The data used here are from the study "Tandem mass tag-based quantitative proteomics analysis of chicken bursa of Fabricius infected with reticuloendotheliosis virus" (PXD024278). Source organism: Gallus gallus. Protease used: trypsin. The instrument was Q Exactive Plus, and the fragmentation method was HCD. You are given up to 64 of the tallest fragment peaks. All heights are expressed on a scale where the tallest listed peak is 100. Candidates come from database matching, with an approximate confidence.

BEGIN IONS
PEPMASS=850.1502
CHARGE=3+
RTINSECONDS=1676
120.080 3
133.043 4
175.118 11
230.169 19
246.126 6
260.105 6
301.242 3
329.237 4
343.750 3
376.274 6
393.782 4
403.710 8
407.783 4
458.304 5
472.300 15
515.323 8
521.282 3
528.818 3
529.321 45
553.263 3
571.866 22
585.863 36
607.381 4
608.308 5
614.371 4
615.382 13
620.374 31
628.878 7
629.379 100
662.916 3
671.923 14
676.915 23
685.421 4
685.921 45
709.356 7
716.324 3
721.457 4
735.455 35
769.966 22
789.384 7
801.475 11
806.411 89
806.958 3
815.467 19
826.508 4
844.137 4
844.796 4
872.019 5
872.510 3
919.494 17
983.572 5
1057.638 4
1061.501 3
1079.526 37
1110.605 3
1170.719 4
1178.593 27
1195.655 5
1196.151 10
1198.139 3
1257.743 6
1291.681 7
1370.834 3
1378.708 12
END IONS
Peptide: [TMT6plex]-VK[TMT6plex]QENLSIVC[Carbamidomethyl]IPTSFQAR, 99%
Mods: a TMT 6/10/11-plex tag on the N-terminus, a TMT 6/10/11-plex tag on K2 and carbamidomethylation on C10; Monoisotopic mass: 2547.4249 Da; Error: +1.5 ppm; Matched intensity: 78%; Backbone bonds with an ion: 15 of 17; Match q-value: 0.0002; Observed mass: 2547.429 Da; Order not shown by the fragments: F15-A17
Peak identities:
- y(1), 175.118
- y(4), 521.282
- y(5), 608.308
- y(6), 709.356
- y(7), 806.411
- y(7)²⁺, 403.710
- y(8), 919.494
- y(9), 1079.526
- y(10), 1178.593
- y(11), 1291.681
- y(12), 1378.708
- y(17)²⁺, 1110.605
- b(1), 329.237
- b(2)²⁺, 343.750
- b(3)²⁺, 407.783
- b(4)²⁺, 472.300
- b(5), 1057.638
- b(5)²⁺, 529.321
- b(6), 1170.719
- b(6)²⁺, 585.863
- b(7), 1257.743
- b(7)²⁺, 629.379
- b(8), 1370.834
- b(8)²⁺, 685.921
- b(9)²⁺, 735.455
- b(10)²⁺, 815.467
- b(11)²⁺, 872.019
- y(7)-NH3, 789.384
- b(7)-H2O²⁺, 620.374
- b(8)-H2O²⁺, 676.915
- b(10)-NH3²⁺, 806.958
- a(1), 301.242
- precursor-H2O³⁺, 844.137
- int VC[Carbamidomethyl], 260.105
- F immonium, 120.080
- C(cam) immonium, 133.043
- intact tag, 230.169